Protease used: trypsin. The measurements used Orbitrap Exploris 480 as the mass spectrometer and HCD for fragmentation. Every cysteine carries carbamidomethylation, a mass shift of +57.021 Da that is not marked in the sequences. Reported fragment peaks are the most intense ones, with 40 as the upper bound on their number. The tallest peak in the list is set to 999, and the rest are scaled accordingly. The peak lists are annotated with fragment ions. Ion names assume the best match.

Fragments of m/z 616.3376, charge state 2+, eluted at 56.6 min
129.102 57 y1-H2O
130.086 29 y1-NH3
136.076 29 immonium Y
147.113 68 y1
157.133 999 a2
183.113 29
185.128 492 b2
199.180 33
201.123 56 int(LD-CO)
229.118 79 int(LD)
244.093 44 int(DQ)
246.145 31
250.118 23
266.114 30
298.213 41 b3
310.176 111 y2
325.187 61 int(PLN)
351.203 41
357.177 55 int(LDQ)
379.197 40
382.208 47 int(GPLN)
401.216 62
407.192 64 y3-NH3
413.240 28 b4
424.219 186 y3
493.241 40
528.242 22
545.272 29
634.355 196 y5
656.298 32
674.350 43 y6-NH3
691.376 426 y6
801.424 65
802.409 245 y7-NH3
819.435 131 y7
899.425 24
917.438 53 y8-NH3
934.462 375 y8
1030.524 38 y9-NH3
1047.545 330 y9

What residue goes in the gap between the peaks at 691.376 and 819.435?
The step is 128.059; glutamine (Q) has residue mass 128.059 and matches it.

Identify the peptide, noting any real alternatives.
- AILDQGPLNYK - 99%

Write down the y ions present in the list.
y1, y2, y3, y5, y6, y7, y8 and y9.

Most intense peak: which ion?
What appears at m/z 157.133 is a2, namely the first 2 residues (AI), charge 1+, minus CO.